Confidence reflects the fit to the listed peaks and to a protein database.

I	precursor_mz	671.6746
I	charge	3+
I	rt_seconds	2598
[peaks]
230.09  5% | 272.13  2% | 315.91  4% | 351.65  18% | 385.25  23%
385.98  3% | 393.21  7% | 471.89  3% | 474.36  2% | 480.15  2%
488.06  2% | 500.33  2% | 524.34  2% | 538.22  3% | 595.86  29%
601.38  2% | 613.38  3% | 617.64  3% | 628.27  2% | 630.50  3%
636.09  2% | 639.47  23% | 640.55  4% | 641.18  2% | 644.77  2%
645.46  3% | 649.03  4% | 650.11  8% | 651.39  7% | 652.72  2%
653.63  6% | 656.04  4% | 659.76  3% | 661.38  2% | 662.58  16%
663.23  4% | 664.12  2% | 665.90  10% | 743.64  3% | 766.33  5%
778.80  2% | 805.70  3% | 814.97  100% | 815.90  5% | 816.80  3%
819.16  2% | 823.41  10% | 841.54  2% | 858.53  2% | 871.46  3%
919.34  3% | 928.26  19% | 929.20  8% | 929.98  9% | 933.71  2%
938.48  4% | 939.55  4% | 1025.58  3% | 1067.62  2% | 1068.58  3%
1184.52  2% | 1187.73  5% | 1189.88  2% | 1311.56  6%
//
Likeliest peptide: [TMT6plex]-K[TMT6plex]DASSQDC[Carbamidomethyl]YDIPR
How sure: 99%
PTMs: a TMT 6/10/11-plex tag on the N-terminus, a TMT 6/10/11-plex tag on K1 and carbamidomethylation on C8
Error: -1.0 ppm
Bonds covered: 7 of 12
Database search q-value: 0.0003
From protein: GRB2-associated-binding protein 1 (GAB1, Q13480)
Protein positions: 398-410
Taxon: Homo sapiens
Precursor neutral mass: 2012.002 Da
Peak labels:
- b10++, 814.97
- b7++, 595.86
- y3+, 385.25
- b2++, 351.65
- y6+, 823.41
- precursor-H2O+++, 665.90
- y11+, 1311.56
- y7+, 938.48
- y5+, 663.23
- b11++, 871.46
- y4+, 500.33
- y2+, 272.13

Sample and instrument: Material from Homo sapiens was analysed. Digestion of the proteins employed trypsin. MS2 spectra: CID, acquired on Orbitrap Fusion Lumos. Fragments were measured at unit resolution, so match them within 0.5 m/z.